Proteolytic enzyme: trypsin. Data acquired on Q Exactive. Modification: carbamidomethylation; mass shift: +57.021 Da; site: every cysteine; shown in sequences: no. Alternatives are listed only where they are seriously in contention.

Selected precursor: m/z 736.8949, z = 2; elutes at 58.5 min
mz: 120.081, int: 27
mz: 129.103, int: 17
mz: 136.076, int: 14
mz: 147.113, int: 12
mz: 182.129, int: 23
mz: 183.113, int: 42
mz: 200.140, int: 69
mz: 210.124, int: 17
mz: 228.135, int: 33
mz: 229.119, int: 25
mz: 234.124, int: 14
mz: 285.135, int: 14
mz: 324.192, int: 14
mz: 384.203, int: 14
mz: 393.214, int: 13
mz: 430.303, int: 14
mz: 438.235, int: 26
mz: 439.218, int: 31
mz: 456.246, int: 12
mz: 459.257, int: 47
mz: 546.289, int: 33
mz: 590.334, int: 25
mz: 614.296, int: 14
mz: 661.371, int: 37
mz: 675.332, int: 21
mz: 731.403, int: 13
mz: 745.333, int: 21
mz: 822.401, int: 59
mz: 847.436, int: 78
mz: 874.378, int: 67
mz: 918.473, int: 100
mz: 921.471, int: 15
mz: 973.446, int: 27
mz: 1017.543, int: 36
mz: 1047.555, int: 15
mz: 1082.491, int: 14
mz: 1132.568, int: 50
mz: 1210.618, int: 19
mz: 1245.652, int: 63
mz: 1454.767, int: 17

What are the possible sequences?
QVLDVAGEACGLLK
Estimated confidence: confident

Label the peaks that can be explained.
y1 at 147.11 | y4 at 430.30 | y5 at 590.33 | y6 at 661.37 | y8 at 847.44 | y9 at 918.47 | y10 at 1017.54 | y11 at 1132.57 | y12 at 1245.65 | b2 at 228.14 | b4 at 456.25 | y1-H2O at 129.10 | b2-H2O at 210.12 | b3-NH3 at 324.19 | b4-H2O at 438.24 | b4-NH3 at 439.22 | b11-H2O at 1082.49 | a2 at 200.14 | int(LD) at 229.12